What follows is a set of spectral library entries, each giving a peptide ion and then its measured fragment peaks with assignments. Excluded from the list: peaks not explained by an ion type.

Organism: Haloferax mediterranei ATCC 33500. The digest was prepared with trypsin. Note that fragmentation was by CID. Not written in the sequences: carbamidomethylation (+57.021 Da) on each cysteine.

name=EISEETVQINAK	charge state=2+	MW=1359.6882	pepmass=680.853
#1 102.054 17 [a1]
#2 201.120 34 [y2-NH3]
#3 215.138 100 [a2]
#4 225.122 12 [b2-H2O]
#5 243.132 14 [b2]
#6 332.188 43 [y3]
#7 428.247 12 [y4-NH3]
#8 441.200 18 [b4-H2O]
#9 445.270 40 [y4]
#10 559.785 13 [y10 2+]
#11 570.244 20 [b5-H2O]
#12 573.335 46 [y5]
#13 671.283 14 [b6-H2O]
#14 671.832 16 [precursor-H2O 2+]
#15 689.303 14 [b6]
#16 773.453 71 [y7]
#17 902.480 27 [y8]
#18 1118.575 48 [y10]
P(correct): 99%

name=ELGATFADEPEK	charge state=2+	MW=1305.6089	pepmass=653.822
#1 215.138 100 [a2]
#2 225.121 39 [b2-H2O]
#3 230.114 47 [internal GAT]
#4 243.131 50 [b2]
#5 282.141 23 [b3-H2O]
#6 300.157 16 [b3]
#7 343.199 24 [internal LGAT]
#8 353.179 27 [b4-H2O]
#9 355.193 13 [y3-H2O]
#10 373.207 82 [y3]
#11 454.227 58 [b5-H2O]
#12 459.714 15 [y8-H2O 2+]
#13 601.289 15 [b6-H2O]
#14 644.805 16 [precursor-H2O 2+]
#15 645.298 21 [precursor-NH3 2+]
#16 672.336 17 [b7-H2O]
#17 688.312 49 [y6]
#18 835.388 47 [y7]
#19 936.440 29 [y8]
#20 1064.488 34 [y10]
P(correct): 90%

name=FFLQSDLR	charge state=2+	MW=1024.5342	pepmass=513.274
#1 86.096 100 [immonium L/I]
#2 120.079 86 [immonium F]
#3 267.149 89 [a2]
#4 271.172 23 [y2-NH3]
#5 288.204 52 [y2]
#6 295.145 84 [b2]
#7 357.195 16 [y6-H2O 2+]
#8 439.739 30 [y7 2+]
#9 490.260 12 [y4]
#10 618.318 42 [y5]
#11 731.406 66 [y6]
#12 878.475 29 [y7]
P(correct): 99%